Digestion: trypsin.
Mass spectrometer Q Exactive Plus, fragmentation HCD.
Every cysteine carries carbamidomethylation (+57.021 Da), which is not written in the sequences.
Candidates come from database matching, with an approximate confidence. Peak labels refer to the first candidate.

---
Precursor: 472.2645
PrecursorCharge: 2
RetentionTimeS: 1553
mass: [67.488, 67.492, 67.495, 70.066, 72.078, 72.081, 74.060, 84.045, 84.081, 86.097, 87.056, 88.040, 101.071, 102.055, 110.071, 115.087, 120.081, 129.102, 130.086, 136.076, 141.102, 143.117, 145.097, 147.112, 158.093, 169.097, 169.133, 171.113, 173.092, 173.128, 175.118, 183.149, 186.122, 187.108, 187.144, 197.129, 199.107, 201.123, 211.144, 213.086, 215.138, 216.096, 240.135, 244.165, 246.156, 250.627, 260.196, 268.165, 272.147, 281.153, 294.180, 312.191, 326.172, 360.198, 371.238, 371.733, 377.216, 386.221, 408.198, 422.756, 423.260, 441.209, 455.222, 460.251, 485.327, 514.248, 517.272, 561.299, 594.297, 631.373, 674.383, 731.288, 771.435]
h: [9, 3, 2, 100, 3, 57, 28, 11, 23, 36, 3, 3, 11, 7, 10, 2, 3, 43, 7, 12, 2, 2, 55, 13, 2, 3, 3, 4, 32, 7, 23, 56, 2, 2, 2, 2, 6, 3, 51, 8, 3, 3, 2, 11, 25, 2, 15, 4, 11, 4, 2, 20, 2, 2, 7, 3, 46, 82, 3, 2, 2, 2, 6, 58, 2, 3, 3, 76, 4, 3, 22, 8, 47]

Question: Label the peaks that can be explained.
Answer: 175.118 = y1; 460.251 = y4; 561.299 = y5; 281.153 = y5(2+); 674.383 = y6; 771.435 = y7; 386.221 = y7(2+); 173.092 = b2; 158.093 = y1-NH3; 272.147 = y5-H2O(2+); 377.216 = y7-H2O(2+); 74.060 = a1; 145.097 = a2; 141.102 = int(AP-CO); 169.097 = int(AP); 171.113 = int(TP-CO); 183.149 = int(PL-CO); 187.144 = int(LT-CO); 197.129 = int(LT-H2O); 199.107 = int(TP); 211.144 = int(PL); 215.138 = int(LT); 294.180 = int(PLT-H2O); 312.191 = int(PLT); 70.066 = Imm-P; 86.097 = Imm-L/I

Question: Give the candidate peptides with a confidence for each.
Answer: {"TAPLTPTSR": "secure, 99%"}

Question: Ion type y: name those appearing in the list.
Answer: y1, y4, y5, y6 and y7.

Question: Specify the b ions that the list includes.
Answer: b2.

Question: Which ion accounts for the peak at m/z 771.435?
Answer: m/z: 771.435 | Ion: y7 | Description: the last 7 residues (PLTPTSR), charge 1+

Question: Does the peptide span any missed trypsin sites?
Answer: There are none.